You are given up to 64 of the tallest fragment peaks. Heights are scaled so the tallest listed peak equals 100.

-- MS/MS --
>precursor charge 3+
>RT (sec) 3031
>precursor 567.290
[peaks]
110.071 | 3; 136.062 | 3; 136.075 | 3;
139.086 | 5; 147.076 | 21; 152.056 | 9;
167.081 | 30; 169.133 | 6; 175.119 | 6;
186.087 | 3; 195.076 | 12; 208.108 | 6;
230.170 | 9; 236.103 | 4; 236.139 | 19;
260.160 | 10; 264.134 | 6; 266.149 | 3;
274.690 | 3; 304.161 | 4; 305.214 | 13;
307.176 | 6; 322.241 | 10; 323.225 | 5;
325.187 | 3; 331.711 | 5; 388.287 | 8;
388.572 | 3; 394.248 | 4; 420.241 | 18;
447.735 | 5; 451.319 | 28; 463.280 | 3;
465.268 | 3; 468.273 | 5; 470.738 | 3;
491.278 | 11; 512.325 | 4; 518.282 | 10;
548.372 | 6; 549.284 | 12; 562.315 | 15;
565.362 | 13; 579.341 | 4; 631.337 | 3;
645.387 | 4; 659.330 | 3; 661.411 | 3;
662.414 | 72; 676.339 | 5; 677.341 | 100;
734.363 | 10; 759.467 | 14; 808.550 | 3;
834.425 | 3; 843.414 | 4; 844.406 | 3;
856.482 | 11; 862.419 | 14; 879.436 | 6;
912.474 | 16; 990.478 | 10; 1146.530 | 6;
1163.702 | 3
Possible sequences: {"(tmtpro)-DAADPS(ph)PPNK(tmtpro)": "99%"}
Chemical formula: C58[13C]14H117N14[15N]4O26P | Intensity explained: 46% | Backbone bonds with an ion: 8 of 9 | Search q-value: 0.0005 | Protein: WW domain-containing adapter protein with coiled-coil (Wac, Q924H7) | Residues: 48-57 | Taxon: Mus musculus | Precursor neutral mass: 1698.848 Da | Order taken from the database: P5-S6
Peak labels: intact tag at 305.214; y3++ at 331.711; b1 at 420.241; y1 at 451.319; a2 at 463.280; b2 at 491.278; b3 at 562.315; y2 at 565.362; y3-NH3 at 645.387; b4-H2O at 659.330; y3 at 662.414; b4 at 677.341; y4 at 759.467; b6-H3PO4 at 843.414

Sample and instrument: The biological source of the sample is Mus musculus. Conditions of this sample: material: chondrocytes; extract: phosphopeptide enriched (Fe-NTA); fraction: 12. Peptides were produced with trypsin as the protease. Data acquired on Orbitrap Fusion Lumos.